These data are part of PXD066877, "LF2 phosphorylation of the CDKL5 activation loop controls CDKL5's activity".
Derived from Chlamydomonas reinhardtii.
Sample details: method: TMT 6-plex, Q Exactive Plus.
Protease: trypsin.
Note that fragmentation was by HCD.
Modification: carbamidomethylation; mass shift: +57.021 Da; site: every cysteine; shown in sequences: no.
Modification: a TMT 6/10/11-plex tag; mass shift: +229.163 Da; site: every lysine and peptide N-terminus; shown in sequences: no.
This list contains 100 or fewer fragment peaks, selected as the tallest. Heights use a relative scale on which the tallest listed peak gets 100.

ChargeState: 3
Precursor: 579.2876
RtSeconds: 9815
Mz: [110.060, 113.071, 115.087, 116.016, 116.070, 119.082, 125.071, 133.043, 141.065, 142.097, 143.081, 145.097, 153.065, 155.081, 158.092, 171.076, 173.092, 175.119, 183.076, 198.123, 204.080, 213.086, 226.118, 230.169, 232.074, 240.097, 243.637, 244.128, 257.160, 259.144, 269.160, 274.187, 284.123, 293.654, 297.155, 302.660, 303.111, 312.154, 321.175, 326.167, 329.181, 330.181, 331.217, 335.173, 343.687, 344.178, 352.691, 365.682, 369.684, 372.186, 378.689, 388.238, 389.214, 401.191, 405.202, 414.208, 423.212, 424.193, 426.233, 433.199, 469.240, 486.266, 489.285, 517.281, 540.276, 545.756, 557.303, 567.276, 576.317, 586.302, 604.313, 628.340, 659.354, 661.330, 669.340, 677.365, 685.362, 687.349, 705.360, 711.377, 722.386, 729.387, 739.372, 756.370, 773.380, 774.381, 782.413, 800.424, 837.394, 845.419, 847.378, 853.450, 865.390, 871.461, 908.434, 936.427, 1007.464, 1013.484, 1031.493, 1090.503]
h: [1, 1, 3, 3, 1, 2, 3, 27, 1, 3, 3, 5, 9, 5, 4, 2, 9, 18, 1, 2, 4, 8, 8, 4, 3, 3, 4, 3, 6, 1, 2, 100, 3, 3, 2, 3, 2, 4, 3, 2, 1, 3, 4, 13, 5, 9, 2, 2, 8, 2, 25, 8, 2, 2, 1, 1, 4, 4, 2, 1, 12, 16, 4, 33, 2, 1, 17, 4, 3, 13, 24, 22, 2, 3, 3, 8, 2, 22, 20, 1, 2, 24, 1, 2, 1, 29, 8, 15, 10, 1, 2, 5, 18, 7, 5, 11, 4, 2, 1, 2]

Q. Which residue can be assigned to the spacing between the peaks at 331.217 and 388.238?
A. Observed difference: 57.021. Matching residue: glycine (G). Residue mass: 57.021.

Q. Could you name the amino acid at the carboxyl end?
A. It is arginine (R).

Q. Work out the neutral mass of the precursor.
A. 1734.841 Da, found by subtracting 1.00728 from the m/z and multiplying the difference by 3.

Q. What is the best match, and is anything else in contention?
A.
  TGESTCAATAAPDVR - 99%

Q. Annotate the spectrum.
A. 274.187: y2, 517.281: b3, 133.043: immonium C(cam), 604.313: b4, 729.387: y7, 628.340: y6, 687.349: b5-H2O, 705.360: b5, 175.119: y1, 865.390: b6, 557.303: y5, 486.266: y4, 800.424: y8, 586.302: b4-H2O, 469.240: y4-NH3, 936.427: b7, 837.394: a6, 173.092: internal AT, 677.365: a5, 213.086: internal PD, 388.238: b2, 782.413: y8-H2O, 226.118: internal AAT-H2O, 871.461: y9, 257.160: y2-NH3, 145.097: internal AT-CO, 853.450: y9-H2O, 155.081: internal AT-H2O, 908.434: a7, 243.637: y4++, 312.154: internal PDV, 230.169: cleaved tag, 158.092: y1-NH3, 1007.464: b8, 331.217: b1, 204.080: internal CA-CO, 489.285: a3, 576.317: a4, 232.074: internal CA, 244.128: internal AAT, 115.087: internal AA-CO, 284.123: internal APD, 143.081: internal AA, 847.378: b6-H2O, 389.214: y3, 303.111: internal CAA, 540.276: y5-NH3, 372.186: y3-NH3, 1090.503: b9-H2O, 1013.484: y10-H2O, 1031.493: y10, 711.377: y7-H2O

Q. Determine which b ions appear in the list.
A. b1, b2, b3, b4, b5, b6, b7 and b8.

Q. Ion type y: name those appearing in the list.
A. y1, y2, y3, y4, y5, y6, y7, y8, y9 and y10.

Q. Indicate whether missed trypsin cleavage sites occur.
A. No site was missed.